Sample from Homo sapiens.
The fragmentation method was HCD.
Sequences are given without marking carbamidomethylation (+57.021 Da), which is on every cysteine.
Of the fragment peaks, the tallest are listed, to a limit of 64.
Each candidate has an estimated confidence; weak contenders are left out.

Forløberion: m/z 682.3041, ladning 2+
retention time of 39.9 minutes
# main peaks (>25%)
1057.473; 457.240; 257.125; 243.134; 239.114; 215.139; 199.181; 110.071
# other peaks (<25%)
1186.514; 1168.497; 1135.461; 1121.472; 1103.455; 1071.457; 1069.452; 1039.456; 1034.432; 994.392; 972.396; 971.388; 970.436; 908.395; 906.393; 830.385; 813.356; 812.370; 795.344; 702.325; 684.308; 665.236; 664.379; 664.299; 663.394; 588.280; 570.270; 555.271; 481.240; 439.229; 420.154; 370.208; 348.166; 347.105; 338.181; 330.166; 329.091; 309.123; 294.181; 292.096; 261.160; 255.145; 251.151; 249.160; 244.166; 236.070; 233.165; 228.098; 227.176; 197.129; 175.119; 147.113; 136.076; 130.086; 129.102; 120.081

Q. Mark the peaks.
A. imm H (110.071) | a2 (215.139) | y2-18 (239.114) | b2 (243.134) | int. IH (251.151) | y2 (257.125) | int. SGM[Oxidation] (292.096) | b3 (330.166) | int. SIH (338.181) | y3 (370.208) | int. SGM[Oxidation]Q (420.154) | y4-18 (439.229) | y4 (457.240) | y5-18 (570.270) | y5 (588.280) | y6-18 (684.308) | y6 (702.325) | y7-18 (812.370) | y7-17 (813.356) | y7 (830.385) | y9-64 (970.436) | b9 (994.392) | y9 (1034.432) | y10-64 (1057.473) | y10-18 (1103.455) | y10 (1121.472) | y11-64 (1186.514)

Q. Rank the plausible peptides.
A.
* LESGM[Oxidation]QNMSIHT, secure

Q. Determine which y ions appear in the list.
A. y2, y3, y4, y5, y6, y7, y9 and y10.

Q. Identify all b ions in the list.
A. b2, b3 and b9.

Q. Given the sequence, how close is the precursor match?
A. The calculated m/z equals 682.3027; accordingly, the error equals +2.1 ppm.

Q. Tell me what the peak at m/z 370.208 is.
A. The identity of the m/z 370.208 peak is y3: the last 3 residues (IHT), charge 1+.